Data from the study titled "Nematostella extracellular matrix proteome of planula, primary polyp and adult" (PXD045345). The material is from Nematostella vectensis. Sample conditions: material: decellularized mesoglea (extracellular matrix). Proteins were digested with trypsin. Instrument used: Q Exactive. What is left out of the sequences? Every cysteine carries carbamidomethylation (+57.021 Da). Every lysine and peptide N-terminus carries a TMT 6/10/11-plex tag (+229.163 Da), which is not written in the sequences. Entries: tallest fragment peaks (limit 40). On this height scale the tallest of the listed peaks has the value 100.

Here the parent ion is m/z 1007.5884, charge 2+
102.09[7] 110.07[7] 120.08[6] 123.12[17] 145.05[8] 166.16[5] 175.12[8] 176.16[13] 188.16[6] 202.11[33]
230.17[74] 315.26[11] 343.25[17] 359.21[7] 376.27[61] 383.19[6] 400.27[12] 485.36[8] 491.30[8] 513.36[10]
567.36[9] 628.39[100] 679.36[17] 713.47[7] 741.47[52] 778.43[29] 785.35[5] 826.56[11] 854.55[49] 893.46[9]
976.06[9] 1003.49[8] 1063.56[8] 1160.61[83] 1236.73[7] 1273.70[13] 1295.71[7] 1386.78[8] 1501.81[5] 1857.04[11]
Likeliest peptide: LGLDIIPGLDVGMDK
Confidence: high, 99%
Elemental formula: C85[13C]8H158N18[15N]2O26S | Monoisotopic mass: 2013.1586 Da | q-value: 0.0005 | Source protein: TATA-binding protein-associated factor 172 (NEMVEDRAFT_v1g169525, A7SE43) | Protein positions: 164-178 | Protein's organism: Nematostella vectensis | Residues the ladder does not order: G8-L9, G12-M13
Peak labels: 230.17: whole tag; 315.26: a1; 343.25: b1; 376.27: y1; 383.19: internal-PGLD; 400.27: b2; 485.36: a3; 491.30: y2; 513.36: b3; 628.39: b4; 679.36: y4; 713.47: a5; 741.47: b5; 778.43: y5; 826.56: a6; 854.55: b6; 893.46: y6; 1063.56: y8; 1160.61: y9; 1236.73: b10; 1273.70: y10; 1386.78: y11; 1501.81: y12